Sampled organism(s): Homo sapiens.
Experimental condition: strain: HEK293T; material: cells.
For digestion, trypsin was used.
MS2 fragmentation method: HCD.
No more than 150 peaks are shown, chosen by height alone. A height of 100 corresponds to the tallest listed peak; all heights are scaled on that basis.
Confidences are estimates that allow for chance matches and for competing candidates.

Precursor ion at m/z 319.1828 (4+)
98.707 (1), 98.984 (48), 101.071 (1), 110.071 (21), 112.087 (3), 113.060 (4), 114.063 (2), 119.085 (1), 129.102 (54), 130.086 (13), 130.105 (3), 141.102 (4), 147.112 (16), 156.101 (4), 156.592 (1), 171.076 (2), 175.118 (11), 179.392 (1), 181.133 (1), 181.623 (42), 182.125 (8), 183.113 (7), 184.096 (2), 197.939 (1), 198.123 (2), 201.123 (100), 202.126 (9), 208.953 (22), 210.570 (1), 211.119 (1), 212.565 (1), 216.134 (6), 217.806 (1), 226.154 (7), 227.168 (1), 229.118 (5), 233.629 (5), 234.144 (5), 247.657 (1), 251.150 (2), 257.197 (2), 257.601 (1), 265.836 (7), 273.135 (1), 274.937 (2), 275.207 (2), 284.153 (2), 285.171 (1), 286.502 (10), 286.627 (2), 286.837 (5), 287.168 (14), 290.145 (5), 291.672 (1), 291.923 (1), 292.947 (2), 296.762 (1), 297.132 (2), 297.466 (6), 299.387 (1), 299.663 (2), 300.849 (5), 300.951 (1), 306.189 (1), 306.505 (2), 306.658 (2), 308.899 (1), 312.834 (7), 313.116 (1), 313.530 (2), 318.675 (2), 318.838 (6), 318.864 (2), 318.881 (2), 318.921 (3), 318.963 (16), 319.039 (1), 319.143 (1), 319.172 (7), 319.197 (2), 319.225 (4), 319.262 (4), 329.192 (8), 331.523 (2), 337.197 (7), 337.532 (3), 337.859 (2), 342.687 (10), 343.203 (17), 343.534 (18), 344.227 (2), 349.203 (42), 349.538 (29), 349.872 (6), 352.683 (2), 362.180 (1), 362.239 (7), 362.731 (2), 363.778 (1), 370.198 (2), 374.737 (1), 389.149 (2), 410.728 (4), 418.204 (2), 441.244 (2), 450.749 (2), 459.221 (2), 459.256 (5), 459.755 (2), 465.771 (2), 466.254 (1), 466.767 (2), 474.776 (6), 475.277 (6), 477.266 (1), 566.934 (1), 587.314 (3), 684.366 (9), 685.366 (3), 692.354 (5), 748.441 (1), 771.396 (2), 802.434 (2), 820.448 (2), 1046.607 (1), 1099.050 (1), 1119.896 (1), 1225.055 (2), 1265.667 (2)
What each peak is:
- 147.11: y1 +K
- 275.21: y2 +K
- 362.24: y3 +S
- 181.62: y3++
- 477.27: y4 +D
- 692.35: y7 +GTG
- 820.45: y8 +K
- 410.73: y8++
- 474.78: y9++ +K
- 349.20: y10+++ +P
- 229.12: b2 +DL
- 129.10: y1-H2O
- 130.09: y1-NH3
- 257.20: y2-H2O
- 344.23: y3-H2O
- 459.26: y4-H2O
- 802.43: y8-H2O
- 465.77: y9-H2O++
- 201.12: a2
- 287.17: KGT internal
- 130.11: y1-H2O isotope
- 182.13: y3++ isotope
- 202.13: a2 isotope
- 349.54: y10+++ isotope
- 349.87: y10+++ 2nd isotope
- 475.28: y9++ isotope
Peptide candidates:
* DLPKKGTGDSKK, very high
Molecular formula: C54H96N16O19
Monoisotopic mass: 1272.7038 Da
Precursor mass error: -1.3 ppm
Matched intensity: 48%
Measured neutral mass: 1272.702 Da